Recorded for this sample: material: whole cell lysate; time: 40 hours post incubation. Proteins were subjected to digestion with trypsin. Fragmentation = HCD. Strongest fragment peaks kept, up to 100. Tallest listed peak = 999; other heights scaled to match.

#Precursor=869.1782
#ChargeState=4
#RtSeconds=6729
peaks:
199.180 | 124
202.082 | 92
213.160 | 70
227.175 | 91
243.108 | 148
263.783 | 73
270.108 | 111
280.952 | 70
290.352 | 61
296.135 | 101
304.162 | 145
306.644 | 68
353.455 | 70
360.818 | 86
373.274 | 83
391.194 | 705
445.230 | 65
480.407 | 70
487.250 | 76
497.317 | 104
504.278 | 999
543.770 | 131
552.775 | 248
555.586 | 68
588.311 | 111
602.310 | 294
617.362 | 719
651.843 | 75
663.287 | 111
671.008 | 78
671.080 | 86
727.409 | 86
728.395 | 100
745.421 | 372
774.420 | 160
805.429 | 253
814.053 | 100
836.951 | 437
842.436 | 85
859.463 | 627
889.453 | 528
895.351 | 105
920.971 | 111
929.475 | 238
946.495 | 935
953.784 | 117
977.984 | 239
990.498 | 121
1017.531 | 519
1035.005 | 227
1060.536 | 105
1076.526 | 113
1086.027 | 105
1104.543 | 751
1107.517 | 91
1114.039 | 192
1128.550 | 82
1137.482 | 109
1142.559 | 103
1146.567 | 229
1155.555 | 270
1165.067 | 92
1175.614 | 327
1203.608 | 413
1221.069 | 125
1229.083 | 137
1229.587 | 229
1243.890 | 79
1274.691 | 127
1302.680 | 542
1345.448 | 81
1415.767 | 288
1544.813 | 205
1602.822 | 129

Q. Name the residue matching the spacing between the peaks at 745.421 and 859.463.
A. The residue mass of asparagine (N) is 114.043, which matches the gap of 114.042.

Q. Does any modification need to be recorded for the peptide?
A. No modifications to list.

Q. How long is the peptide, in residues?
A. 31 amino acid residues.

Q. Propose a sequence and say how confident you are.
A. ILNRYNDTNVVIEGHTDNTGTEASNQILSER (very high, 99%)

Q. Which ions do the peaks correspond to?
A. 199.180 = a2 | 202.082 = internal SN | 213.160 = internal VI | 227.175 = b2 | 243.108 = internal NQ | 296.135 = internal GHT | 304.162 = y2 | 391.194 = y3 | 445.230 = b7++ | 487.250 = y4-NH3 | 497.317 = b4 | 504.278 = y4 | 543.770 = b9-H2O++ | 552.775 = b9++ | 602.310 = b10++ | 617.362 = y5 | 651.843 = b11++ | 727.409 = y6-H2O | 728.395 = y6-NH3 | 745.421 = y6 | 774.420 = b6 | 842.436 = y7-NH3 | 859.463 = y7 | 889.453 = b7 | 929.475 = y8-NH3 | 946.495 = y8 | 977.984 = b17++ | 990.498 = b8 | 1017.531 = y9 | 1035.005 = b18++ | 1076.526 = b19-H2O++ | 1104.543 = b9 | 1114.039 = b20++ | 1146.567 = y10 | 1155.555 = b21-H2O++ | 1175.614 = a10 | 1203.608 = b10 | 1229.083 = b22++ | 1229.587 = b22++ isotope | 1274.691 = a11 | 1302.680 = b11 | 1415.767 = b12 | 1544.813 = b13

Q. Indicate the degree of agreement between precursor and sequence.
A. Expected m/z 869.1777; deviation +0.5 ppm.

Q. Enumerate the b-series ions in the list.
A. b2, b4, b6, b7, b8, b9, b10, b11, b12, b13, b17, b18, b20 and b22.

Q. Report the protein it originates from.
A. OmpA family protein (CT1353, Q8KCR0), residues 135 to 165.